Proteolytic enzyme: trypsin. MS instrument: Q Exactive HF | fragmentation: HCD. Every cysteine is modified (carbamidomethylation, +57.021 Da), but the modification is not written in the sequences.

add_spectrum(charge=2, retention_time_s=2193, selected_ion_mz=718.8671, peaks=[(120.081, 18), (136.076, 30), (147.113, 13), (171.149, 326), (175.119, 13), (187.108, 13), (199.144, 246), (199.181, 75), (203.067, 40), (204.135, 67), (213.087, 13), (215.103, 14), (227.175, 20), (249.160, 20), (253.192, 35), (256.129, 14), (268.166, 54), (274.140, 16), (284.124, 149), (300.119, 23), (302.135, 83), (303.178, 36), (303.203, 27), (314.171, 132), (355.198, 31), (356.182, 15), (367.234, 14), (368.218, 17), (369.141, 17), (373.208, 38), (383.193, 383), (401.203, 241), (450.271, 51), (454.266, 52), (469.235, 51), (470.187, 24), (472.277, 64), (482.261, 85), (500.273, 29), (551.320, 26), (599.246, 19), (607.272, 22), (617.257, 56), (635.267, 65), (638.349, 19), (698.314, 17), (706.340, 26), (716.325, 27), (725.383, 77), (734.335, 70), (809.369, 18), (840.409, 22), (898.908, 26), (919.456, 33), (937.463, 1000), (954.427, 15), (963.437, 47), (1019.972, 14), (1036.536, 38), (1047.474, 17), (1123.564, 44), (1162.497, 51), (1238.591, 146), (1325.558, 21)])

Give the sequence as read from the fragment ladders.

The precursor's neutral mass is 1435.720 Da, given m/z 718.8671 and charge 2+.

From a start of water plus a proton (19.018), the y ions read from the C-terminal end:
y1 147.113: +128.095 = K
y2 204.135: +57.022 = G
y3 303.203: +99.068 = V
y4 450.271: +147.068 = F
y5 551.320: +101.049 = T
y6 638.349: +87.029 = S
y7 725.383: +87.034 = S
y8 840.409: +115.026 = D
y9 937.463: +97.054 = P
y10 1036.536: +99.073 = V
y11 1123.564: +87.028 = S
y12 1238.591: +115.027 = D
From the final y ion to the full peptide (MH+): 198.14 = maybe V + V

b ladder (N-terminus first), start = proton (1.007):
b2 199.144: +198.137 = maybe V + V
b3 314.171: +115.027 = D
b4 401.203: +87.032 = S
b5 500.273: +99.070 = V

Together the steps give {198.137}DSVPDSSTFVGK, with each open stretch written as its mass.

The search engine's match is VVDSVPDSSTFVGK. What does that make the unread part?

VV accounts for the 198.137 gap (calc. 198.137).
The peptide's calculated mass is 1435.719 Da.

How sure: firm
Identified fragments:
y1 147.113
y2 204.135
y3 303.203
y4 450.271
y5 551.320
y6 638.349
y7 725.383
y8 840.409
y9 937.463
y9^2+ 469.235
y10 1036.536
y11 1123.564
y12 1238.591
b2 199.144
b3 314.171
b4 401.203
b5 500.273
y2-17 187.108
y9-18 919.456
b4-18 383.193
b5-18 482.261
a2 171.149
a4 373.208
a5 472.277
internal DS 203.067
internal PD 213.087
internal VD 215.103
internal VDS-18 284.124
internal PDS 300.119
internal VDS 302.135
internal PDSSTF 635.267
imm. F 120.081